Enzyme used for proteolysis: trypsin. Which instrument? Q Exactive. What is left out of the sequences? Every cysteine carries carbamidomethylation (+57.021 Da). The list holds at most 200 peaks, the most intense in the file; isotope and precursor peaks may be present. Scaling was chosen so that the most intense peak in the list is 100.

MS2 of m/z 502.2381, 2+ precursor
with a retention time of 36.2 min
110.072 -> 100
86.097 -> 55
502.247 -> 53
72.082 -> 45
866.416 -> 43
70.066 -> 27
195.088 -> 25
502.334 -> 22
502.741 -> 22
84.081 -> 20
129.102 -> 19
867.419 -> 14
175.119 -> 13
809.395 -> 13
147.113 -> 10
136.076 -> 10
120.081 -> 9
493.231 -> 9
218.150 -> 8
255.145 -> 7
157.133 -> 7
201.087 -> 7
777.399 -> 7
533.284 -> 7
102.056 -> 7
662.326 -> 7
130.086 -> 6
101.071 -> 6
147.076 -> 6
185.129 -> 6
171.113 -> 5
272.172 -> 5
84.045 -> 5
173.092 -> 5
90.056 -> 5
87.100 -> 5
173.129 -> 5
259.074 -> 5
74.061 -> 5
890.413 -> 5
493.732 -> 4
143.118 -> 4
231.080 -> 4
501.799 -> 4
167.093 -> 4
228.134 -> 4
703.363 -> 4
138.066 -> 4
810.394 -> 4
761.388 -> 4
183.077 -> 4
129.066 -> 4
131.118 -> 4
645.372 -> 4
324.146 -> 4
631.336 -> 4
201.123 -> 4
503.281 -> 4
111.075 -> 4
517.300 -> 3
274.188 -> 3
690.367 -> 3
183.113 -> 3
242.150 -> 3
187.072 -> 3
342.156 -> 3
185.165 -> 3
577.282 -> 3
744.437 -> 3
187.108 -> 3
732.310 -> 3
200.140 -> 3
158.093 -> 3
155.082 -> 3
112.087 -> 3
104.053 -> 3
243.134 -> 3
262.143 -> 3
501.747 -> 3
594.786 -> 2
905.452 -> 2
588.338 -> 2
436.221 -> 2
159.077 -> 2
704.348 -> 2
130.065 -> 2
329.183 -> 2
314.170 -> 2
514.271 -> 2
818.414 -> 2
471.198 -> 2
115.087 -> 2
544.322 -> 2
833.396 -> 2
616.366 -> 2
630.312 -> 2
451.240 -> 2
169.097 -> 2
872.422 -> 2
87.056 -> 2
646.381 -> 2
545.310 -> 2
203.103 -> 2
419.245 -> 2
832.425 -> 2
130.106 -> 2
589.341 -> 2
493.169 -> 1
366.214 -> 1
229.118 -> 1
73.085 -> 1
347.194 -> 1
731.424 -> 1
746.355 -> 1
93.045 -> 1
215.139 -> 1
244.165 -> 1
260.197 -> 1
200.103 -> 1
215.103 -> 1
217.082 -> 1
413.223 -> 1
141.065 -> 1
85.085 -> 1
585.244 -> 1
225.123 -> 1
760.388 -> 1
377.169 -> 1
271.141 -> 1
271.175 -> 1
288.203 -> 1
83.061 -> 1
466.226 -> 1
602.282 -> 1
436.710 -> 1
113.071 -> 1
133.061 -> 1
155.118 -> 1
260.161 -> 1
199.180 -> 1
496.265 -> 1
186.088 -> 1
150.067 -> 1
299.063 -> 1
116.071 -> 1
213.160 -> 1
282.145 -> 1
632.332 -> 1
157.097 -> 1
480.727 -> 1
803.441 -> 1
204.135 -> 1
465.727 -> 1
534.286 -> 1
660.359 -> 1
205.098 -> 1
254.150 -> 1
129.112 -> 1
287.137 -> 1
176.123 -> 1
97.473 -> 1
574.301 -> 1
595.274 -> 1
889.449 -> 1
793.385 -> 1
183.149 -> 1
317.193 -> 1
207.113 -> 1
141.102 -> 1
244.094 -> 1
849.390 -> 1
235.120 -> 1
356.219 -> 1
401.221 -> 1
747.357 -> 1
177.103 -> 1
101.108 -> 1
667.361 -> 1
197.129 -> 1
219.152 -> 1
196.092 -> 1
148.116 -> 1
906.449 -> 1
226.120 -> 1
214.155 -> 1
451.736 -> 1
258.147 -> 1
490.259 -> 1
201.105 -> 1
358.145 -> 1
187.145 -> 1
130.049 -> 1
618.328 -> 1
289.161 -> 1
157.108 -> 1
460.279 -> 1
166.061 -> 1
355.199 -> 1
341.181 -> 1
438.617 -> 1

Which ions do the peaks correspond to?
imm(P) (70.07), imm(E-H2O) (84.05), imm(N) (87.06), imm(E) (102.06), imm(H) (110.07), imm(H) isotope (111.08), imm(R-NH3) (112.09), imm(F) (120.08), imm(R) (129.11), y1-H2O (157.11), y1-NH3 (158.09), a2 (167.09), y1 (175.12), y1 isotope (176.12), internal-GF-CO (177.10), b2 (195.09), b2 isotope (196.09), internal-GF (205.10), internal-EN (244.09), y2-NH3 (255.15), y2 (272.17), b3-H2O (324.15), b3 (342.16), b6-NH3 2+ (358.15), y3 (419.25), b4 (471.20), precursor-H2O 2+ (493.23), precursor-H2O 2+ isotope (493.73), y4 (533.28), y4 isotope (534.29), b5 (585.24), y5 (662.33), b6 (732.31), y6 (809.40), y6 isotope (810.39), y7-NH3 (849.39), y7 (866.42), y7 isotope (867.42)

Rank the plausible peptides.
#1 HGFENFPR | almost certain, 99%
Likely interfering peptide: GAVSLDESVK (2+, m/z 502.77): b2 (129.07), y1 (147.11), b3 (228.13), y5 (577.28), y6 (690.37), y7 (777.40)